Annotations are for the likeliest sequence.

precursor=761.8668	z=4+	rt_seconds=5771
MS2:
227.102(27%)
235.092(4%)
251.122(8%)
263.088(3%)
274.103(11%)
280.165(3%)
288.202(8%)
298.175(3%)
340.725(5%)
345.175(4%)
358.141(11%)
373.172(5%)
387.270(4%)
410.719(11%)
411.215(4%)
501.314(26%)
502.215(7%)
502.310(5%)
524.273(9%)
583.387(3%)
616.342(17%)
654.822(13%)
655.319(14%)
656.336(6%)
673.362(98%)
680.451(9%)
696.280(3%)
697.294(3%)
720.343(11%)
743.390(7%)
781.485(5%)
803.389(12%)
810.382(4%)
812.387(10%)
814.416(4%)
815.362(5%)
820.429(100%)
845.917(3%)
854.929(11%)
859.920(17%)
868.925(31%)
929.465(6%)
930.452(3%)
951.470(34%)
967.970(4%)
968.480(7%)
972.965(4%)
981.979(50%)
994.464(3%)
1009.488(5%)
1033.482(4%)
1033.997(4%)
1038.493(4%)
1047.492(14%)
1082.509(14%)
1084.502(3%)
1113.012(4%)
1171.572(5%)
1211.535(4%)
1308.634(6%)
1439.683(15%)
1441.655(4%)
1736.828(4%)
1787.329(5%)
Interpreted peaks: 288.202 is y2 +LR | 387.270 is y3 +V | 501.314 is y4 +N | 616.342 is y5 +D | 673.362 is y6 +G | 820.429 is y7 +F | 410.719 is y7++ | 951.470 is y8 +M | 1082.509 is y9 +M | 1211.535 is y10 +E | 803.389 is y14++ | 274.103 is b3 +SAD | 373.172 is b4 +V | 502.215 is b5 +E | 743.390 is b7 +KL | 814.416 is b8 +A | 929.465 is b9 +D | 1171.572 is b11 +EL | 1308.634 is b12 +H | 654.822 is b12++ | 1439.683 is b13 +M | 720.343 is b13++ | 812.387 is b15++ +PS | 1736.828 is b16 +L | 868.925 is b16++ | 981.979 is b18++ +PE | 1047.492 is b19++ +M | 1113.012 is b20++ +M | 810.382 is b22+++ +FG | 656.336 is y6-NH3 | 859.920 is b16-H2O++ | 972.965 is b18-H2O++ | 1038.493 is b19-H2O++ | 345.175 is a4 | 227.102 is PE internal | 235.092 is MM-CO internal | 263.088 is MM internal | 280.165 is PSL-H2O internal | 298.175 is PSL internal | 358.141 is PEM internal | 524.273 is PSLPE internal | 655.319 is b12++ 13C
Possible sequences:
#1 SADVEKLADELHMPSLPEMMFGDNVLR | near certain
Formula: C131H210N34O43S3; Calculated mass: 3043.4453 Da; Explained intensity: 86%; Bonds covered: 20 of 26; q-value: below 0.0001; Source protein: TIP41-like protein (TIPRL, O75663); Residues: 30-56; Measured neutral mass: 3043.438 Da; Order not fixed by the main ion series: S1-D3, K6-L7, E10-L11, P14-S15, L26-R27

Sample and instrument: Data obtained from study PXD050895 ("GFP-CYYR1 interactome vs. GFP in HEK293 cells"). organism=Homo sapiens. Recorded for this sample: strain: HEK293; material: cell lysate; extract: GFP-Trap affinity pull-down. Enzymatic digestion was performed using trypsin. Mass spectrometer Q Exactive HF-X, fragmentation HCD.